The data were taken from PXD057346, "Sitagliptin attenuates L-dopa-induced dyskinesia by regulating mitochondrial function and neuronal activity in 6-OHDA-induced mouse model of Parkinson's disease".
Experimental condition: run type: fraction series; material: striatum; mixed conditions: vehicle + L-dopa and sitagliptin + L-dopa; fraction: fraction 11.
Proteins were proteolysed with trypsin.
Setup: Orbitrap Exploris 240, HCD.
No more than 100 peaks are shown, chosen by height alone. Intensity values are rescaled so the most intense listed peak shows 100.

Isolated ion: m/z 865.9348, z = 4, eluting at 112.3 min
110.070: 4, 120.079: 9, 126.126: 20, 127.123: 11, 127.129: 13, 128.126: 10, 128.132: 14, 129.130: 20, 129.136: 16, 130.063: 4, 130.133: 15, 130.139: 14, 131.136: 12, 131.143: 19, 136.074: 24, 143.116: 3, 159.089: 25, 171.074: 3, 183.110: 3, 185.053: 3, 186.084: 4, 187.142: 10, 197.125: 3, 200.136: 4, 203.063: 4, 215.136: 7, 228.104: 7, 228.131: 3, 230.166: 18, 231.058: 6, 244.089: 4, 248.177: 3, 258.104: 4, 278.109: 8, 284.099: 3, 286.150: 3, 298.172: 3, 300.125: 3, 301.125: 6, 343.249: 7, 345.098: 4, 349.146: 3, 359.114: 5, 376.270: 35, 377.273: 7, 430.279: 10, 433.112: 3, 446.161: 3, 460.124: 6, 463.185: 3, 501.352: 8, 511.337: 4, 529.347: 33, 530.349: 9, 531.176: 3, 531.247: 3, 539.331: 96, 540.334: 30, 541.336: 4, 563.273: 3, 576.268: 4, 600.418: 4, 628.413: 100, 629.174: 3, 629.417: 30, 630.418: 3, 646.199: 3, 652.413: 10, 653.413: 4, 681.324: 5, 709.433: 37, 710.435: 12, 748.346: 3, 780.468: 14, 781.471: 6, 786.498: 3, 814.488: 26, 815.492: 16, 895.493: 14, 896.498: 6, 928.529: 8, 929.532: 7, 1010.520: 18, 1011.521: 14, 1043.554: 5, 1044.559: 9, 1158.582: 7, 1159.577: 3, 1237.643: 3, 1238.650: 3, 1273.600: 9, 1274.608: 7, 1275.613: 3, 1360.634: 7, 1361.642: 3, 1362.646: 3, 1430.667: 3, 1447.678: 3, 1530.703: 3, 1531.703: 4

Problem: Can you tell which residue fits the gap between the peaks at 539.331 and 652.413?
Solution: The two peaks differ by 113.082; this matches leucine or isoleucine (L/I), residue mass 113.084.

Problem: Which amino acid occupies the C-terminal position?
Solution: Lysine, written K.

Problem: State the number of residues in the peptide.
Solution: A total of 27 residues.

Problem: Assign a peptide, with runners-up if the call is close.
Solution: (tmt)-ISVVWNDDDSSTLTIYNANIDDAGIYK(tmt)
Estimated confidence: 0.99

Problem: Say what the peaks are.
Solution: 376.270 [y1], 539.331 [y2], 652.413 [y3], 709.433 [y4], 780.468 [y5], 895.493 [y6], 1010.520 [y7], 1237.643 [y9], 343.249 [b1], 430.279 [b2], 529.347 [b3], 628.413 [b4], 814.488 [b5], 928.529 [b6], 1043.554 [b7], 1158.582 [b8], 1273.600 [b9], 1360.634 [b10], 1447.678 [b11], 511.337 [b3-H2O], 1530.703 [b12-H2O], 501.352 [a3], 600.418 [a4], 786.498 [a5], 185.053 [DS-H2O internal], 186.084 [NA internal], 187.142 [TL-CO internal], 197.125 [TL-H2O internal], 200.136 [NI-CO internal], 203.063 [DS internal], 215.136 [TL internal], 228.131 [NI internal], 231.058 [DD internal], 244.089 [DAG internal], 278.109 [YN internal], 286.150 [VW internal], 300.125 [NAN internal], 301.125 [WN internal], 345.098 [NDD internal], 349.146 [YNA internal], 359.114 [DDAG internal], 433.112 [DDDS internal], 460.124 [NDDD internal], 463.185 [YNAN internal], 531.176 [WNDD internal], 136.074 [imm(Y)], 159.089 [imm(W)], 230.166 [cleaved tag], 126.126 [tag reporter], 127.123 [tag reporter], 127.129 [tag reporter], 128.126 [tag reporter], 128.132 [tag reporter], 129.130 [tag reporter], 129.136 [tag reporter], 130.133 [tag reporter], 130.139 [tag reporter], 131.136 [tag reporter], 131.143 [tag reporter], 377.273 [y1 isotope], 530.349 [b3 isotope], 540.334 [y2 isotope], 541.336 [y2 2nd isotope], 629.417 [b4 isotope], 630.418 [b4 2nd isotope], 653.413 [y3 isotope], 710.435 [y4 isotope], 781.471 [y5 isotope], 815.492 [b5 isotope], 896.498 [y6 isotope], 929.532 [b6 isotope], 1011.521 [y7 isotope], 1159.577 [b8 isotope], 1238.650 [y9 isotope], 1274.608 [b9 isotope], 1275.613 [b9 2nd isotope], 1361.642 [b10 isotope], 1362.646 [b10 2nd isotope], 1531.703 [b12-H2O isotope]

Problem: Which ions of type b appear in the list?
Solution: b1, b2, b3, b4, b5, b6, b7, b8, b9, b10 and b11.

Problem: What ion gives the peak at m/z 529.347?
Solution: m/z 529.347 is labelled b3, which refers to the first 3 residues (ISV), charge 1+.

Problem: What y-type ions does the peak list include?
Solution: y1, y2, y3, y4, y5, y6, y7 and y9.

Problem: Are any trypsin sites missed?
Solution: Zero.